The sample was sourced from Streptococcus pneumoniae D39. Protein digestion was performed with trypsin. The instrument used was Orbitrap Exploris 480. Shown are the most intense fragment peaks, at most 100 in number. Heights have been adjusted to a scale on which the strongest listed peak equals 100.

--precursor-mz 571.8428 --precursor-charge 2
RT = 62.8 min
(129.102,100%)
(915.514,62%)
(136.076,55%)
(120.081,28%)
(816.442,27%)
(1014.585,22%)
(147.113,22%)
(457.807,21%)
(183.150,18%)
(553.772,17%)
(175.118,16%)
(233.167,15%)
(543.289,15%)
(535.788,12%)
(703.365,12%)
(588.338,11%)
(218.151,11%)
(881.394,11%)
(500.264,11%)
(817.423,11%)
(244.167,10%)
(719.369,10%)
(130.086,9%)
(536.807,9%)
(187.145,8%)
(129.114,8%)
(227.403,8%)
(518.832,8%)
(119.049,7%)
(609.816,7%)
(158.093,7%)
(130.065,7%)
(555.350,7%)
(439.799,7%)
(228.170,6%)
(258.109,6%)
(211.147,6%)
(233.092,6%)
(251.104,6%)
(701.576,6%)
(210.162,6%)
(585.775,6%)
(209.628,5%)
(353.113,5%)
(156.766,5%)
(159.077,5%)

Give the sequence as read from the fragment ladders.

From precursor m/z 571.8428 and charge 2+, the neutral mass comes to 1141.671 Da.

The y series is read from the C-terminus and starts from water plus a proton (19.018):
y1 147.113: +128.095 = K
y2 218.151: +71.038 = A
y ion 588.338: +370.187 = an unread stretch
y ion 703.365: +115.027 = D
y ion 816.442: +113.077 = L/I
y ion 915.514: +99.072 = V
y ion 1014.585: +99.071 = V
From the last y ion to the whole peptide (MH+): 128.09 = K

Start at 1.007 (a proton) and follow the b series from the N-terminus:
b2 228.170: +227.163 = a gap consistent with K + V
b ion 555.350: +327.180 = an unread stretch

Partial sequence: KVVLD<gap 370.187>AK. Any L could be I.

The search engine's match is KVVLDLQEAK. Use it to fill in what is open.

LQE weighs 370.185, for the gap of 370.187.
Peptide mass: 1141.671 Da (calculated).

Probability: 99%
Fragment matches:
- y1-18, 129.10
- y1-17, 130.09
- y1, 147.11
- b2-18, 210.16
- b2-17, 211.15
- y2, 218.15
- b2, 228.17
- b5, 555.35
- y5, 588.34
- y6, 703.37
- y7, 816.44
- y8, 915.51
- y9, 1014.59